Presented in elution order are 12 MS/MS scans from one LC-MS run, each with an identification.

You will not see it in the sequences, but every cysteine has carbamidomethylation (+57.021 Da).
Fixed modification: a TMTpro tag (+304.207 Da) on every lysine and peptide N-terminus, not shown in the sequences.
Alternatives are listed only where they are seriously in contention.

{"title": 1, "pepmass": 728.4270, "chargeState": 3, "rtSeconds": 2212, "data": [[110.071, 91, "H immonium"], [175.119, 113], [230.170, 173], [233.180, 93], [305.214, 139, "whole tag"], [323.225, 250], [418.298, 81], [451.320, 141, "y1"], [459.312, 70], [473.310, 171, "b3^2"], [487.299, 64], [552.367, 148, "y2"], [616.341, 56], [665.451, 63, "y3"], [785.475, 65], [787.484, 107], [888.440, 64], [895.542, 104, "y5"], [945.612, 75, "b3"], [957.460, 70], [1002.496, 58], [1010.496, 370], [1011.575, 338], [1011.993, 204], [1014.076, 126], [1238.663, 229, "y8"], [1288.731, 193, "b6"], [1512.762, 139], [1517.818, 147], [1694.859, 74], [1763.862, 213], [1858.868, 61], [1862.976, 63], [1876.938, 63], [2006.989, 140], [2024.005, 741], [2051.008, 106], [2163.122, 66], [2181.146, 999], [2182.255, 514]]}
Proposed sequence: AKHPMDTEITK
Assignment confidence: almost certain
Close rivals: none
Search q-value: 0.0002

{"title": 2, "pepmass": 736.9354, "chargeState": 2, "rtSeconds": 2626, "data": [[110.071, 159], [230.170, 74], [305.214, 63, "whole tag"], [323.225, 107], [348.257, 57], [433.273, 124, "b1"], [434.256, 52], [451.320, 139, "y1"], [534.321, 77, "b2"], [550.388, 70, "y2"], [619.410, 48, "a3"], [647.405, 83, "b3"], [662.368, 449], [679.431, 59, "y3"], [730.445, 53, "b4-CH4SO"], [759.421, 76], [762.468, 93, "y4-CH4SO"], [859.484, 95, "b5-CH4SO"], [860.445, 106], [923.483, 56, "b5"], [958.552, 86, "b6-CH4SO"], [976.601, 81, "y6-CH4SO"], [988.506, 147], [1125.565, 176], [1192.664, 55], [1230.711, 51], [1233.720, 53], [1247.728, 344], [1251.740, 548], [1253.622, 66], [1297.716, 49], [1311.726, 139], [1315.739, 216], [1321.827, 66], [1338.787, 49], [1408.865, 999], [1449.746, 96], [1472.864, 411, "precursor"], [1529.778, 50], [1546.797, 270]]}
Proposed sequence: QTLM(ox)EVK
Assignment confidence: highly likely
Close rivals: none
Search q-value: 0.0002

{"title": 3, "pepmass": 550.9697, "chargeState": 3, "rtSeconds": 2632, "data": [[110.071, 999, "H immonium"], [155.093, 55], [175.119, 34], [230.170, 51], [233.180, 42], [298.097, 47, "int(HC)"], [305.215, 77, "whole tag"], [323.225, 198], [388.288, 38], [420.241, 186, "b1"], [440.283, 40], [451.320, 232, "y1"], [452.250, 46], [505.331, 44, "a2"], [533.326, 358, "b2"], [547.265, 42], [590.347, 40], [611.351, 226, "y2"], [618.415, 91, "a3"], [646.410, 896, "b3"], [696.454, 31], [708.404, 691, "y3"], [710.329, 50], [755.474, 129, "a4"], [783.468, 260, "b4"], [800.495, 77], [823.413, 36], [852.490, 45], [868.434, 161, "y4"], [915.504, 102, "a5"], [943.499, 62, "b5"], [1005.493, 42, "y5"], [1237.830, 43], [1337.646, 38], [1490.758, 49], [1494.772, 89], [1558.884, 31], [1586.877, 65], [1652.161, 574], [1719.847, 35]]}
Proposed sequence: DLLHCPCK
Assignment confidence: almost certain
Close rivals: none
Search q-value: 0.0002

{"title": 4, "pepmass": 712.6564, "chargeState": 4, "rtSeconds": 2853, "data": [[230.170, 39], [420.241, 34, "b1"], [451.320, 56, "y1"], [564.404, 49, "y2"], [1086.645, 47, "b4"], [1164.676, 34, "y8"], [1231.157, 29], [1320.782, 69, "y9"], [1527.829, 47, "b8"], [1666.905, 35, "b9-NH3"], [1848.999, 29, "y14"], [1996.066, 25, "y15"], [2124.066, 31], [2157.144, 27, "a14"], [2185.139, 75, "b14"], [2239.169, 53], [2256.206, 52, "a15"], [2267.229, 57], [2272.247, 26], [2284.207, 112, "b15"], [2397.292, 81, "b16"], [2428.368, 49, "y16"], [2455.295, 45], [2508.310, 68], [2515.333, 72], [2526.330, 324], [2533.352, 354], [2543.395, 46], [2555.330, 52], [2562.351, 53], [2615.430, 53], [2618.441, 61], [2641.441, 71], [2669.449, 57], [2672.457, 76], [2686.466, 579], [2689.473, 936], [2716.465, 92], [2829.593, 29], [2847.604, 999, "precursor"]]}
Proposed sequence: DKFSPTQDRPESSTVLK
Assignment confidence: highly likely
Close rivals: none
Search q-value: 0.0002

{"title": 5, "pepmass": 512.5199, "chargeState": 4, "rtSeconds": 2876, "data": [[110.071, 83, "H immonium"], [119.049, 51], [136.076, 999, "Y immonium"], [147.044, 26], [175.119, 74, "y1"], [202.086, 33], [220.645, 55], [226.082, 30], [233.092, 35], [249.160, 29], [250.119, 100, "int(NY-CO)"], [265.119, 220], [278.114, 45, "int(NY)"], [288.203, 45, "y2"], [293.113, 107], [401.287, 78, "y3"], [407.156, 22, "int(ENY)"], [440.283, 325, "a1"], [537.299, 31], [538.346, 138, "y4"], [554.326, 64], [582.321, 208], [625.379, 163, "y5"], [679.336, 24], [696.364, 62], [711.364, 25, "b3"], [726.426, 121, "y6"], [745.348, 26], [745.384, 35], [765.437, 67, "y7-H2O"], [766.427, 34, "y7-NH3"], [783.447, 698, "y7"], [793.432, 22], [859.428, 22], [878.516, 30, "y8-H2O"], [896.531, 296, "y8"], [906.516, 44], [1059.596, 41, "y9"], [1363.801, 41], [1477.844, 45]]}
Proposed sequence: YENYNYLGTSHLLR
Assignment confidence: almost certain
Close rivals: none
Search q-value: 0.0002

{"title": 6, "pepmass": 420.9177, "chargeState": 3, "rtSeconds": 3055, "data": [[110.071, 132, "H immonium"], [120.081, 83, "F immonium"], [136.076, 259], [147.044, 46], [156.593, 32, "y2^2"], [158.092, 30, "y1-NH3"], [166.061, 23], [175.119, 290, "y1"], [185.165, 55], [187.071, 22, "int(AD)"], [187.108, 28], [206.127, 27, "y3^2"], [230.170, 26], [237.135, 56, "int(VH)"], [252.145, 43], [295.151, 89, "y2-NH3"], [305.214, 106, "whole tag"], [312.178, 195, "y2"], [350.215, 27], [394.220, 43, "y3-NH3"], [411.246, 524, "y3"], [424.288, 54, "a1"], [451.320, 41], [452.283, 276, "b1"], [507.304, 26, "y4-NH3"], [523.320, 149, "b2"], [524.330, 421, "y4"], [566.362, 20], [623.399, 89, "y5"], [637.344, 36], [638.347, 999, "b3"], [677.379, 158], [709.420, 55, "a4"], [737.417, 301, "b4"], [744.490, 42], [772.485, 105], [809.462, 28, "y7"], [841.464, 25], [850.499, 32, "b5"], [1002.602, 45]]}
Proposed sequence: FADVIVHR
Assignment confidence: almost certain
Close rivals: none
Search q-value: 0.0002

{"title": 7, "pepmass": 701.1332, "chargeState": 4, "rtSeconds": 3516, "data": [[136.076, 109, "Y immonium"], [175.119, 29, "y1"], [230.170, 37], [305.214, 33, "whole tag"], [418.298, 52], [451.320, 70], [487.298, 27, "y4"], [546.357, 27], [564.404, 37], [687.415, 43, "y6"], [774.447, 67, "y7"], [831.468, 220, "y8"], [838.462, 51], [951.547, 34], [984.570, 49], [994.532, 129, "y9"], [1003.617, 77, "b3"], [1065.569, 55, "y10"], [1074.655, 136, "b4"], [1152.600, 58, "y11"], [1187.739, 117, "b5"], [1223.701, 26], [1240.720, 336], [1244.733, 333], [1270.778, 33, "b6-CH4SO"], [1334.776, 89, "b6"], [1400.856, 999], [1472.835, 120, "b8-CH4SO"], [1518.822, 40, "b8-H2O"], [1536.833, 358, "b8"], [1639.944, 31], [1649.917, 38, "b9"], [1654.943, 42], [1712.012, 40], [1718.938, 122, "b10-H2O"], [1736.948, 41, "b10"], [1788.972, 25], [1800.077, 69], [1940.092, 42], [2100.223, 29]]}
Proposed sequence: KHEALM(ox)SDLSAYGSSIQALR
Assignment confidence: almost certain
Close rivals: none
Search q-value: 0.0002

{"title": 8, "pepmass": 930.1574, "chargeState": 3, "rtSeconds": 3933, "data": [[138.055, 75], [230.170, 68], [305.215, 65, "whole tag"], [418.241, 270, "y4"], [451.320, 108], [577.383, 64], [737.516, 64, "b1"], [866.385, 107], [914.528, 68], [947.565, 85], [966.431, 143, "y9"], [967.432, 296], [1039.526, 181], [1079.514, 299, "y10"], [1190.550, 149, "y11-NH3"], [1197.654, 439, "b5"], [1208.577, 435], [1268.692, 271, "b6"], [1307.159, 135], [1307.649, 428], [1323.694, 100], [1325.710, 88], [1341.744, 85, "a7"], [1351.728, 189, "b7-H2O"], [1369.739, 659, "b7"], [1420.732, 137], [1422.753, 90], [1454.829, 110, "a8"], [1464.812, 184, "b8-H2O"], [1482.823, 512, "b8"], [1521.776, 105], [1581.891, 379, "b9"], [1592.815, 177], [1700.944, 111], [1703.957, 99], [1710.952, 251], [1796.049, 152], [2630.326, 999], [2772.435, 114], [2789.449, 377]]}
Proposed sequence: KACNDATLVQITSNMDSVGR
Assignment confidence: highly likely
Close rivals: none
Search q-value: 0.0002

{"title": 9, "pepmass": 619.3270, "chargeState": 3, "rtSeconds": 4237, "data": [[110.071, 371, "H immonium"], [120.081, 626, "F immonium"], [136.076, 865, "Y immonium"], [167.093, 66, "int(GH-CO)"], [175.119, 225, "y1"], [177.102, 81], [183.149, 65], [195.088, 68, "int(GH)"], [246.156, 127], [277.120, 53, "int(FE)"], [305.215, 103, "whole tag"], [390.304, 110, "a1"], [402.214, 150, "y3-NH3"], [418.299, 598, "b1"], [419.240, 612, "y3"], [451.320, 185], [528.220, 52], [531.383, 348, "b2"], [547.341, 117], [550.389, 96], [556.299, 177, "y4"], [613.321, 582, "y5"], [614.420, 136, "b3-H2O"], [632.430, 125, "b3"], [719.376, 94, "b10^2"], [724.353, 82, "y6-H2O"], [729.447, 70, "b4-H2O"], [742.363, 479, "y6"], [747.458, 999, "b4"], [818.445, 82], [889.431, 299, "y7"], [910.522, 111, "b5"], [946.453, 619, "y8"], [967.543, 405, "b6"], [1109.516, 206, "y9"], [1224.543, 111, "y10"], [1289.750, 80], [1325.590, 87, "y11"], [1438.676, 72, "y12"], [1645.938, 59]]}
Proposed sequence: ILTDYGFEGHPFR
Assignment confidence: almost certain
Close rivals: none
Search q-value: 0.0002

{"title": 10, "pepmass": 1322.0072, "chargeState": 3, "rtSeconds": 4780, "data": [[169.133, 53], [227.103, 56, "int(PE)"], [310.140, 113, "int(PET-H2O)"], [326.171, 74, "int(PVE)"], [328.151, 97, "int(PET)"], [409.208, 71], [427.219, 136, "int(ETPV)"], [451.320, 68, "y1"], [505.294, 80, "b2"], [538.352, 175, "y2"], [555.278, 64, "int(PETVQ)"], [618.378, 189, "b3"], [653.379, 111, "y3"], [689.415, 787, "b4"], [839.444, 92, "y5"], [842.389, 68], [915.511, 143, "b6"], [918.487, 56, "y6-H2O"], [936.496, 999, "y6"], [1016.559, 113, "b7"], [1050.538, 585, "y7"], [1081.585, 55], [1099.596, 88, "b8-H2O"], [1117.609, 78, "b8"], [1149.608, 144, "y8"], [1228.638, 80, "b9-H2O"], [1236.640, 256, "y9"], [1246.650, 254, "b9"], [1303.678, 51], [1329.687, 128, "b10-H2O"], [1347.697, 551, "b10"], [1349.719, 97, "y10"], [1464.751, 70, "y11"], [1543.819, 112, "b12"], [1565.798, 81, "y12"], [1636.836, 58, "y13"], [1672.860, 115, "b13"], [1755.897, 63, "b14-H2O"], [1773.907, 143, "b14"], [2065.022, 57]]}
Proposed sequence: AELAPETTETPVETPETVQATDLSVNPGEDSK
Assignment confidence: almost certain
Close rivals: none
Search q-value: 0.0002

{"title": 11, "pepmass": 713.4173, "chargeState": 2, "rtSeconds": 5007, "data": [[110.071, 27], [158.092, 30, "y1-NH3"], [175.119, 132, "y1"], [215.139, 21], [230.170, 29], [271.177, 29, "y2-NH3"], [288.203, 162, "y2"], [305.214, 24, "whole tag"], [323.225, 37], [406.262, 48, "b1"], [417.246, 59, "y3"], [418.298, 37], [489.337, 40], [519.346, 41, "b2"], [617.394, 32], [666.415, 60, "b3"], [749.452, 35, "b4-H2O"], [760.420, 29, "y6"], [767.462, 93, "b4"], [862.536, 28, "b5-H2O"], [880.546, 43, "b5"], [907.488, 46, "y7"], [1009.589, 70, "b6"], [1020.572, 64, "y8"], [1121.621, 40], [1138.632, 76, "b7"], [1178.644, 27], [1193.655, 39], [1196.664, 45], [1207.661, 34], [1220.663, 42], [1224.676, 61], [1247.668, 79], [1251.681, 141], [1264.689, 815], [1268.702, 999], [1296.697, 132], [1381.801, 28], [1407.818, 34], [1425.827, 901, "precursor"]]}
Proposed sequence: TLFTLEELR
Assignment confidence: almost certain
Close rivals: none
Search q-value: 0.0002

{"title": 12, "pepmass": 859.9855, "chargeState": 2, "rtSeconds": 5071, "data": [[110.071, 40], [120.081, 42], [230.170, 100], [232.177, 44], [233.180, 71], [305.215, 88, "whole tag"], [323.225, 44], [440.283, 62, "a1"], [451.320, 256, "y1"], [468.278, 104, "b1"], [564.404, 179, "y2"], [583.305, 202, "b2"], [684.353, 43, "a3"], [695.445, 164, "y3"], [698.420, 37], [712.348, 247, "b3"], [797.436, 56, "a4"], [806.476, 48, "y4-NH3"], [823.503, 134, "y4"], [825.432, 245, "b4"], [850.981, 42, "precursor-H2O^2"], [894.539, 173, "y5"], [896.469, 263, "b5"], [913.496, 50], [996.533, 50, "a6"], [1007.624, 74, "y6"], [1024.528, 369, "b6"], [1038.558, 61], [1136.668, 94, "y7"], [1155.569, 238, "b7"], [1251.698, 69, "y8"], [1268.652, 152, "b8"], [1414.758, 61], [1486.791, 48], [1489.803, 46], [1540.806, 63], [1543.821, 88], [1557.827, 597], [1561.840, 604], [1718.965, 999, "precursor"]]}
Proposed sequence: YDELAQMLK
Assignment confidence: almost certain
Close rivals: none
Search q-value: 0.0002

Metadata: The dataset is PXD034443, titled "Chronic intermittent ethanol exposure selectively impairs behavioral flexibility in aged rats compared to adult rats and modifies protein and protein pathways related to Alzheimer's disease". Organism of origin: Rattus norvegicus. Conditions of this sample: material: hippocampus; time: aged (70 weeks old at start); tmt mix: ethanol gavage and water gavage rats; fraction: 7. Proteins were subjected to digestion with trypsin. Instrument for these spectra: Q Exactive HF.